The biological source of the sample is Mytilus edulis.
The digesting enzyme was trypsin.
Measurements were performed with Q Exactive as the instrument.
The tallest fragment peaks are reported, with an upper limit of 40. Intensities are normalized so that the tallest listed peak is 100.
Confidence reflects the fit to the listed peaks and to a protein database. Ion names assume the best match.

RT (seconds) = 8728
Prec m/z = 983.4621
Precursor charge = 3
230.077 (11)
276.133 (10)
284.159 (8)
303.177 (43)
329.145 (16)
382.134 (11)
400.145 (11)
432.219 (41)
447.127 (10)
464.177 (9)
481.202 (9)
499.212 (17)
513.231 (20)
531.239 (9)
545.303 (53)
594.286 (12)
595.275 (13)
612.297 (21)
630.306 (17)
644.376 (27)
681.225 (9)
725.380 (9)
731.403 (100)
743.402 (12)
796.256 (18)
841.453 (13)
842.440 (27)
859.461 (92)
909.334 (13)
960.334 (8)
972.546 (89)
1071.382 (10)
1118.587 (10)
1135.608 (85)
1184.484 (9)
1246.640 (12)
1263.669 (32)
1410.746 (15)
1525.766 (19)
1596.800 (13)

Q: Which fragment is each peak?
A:
ion	m/z
y2+	303.177
y3+	432.219
y4+	545.303
y5+	644.376
y6+	731.403
y7+	859.461
y8+	972.546
y9+	1135.608
y10+	1263.669
y11+	1410.746
y12+	1525.766
y13+	1596.800
b3+	329.145
b6+	630.306
y7-H2O+	841.453
y7-NH3+	842.440
y9-NH3+	1118.587
y10-NH3+	1246.640
b5-H2O+	499.212
b6-H2O+	612.297
b7-H2O+	725.380
int. ND	230.077
int. FQ	276.133

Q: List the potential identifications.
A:
* VNDSTIIGC(cam)GGDYADFQYLQSVIEQR 0.99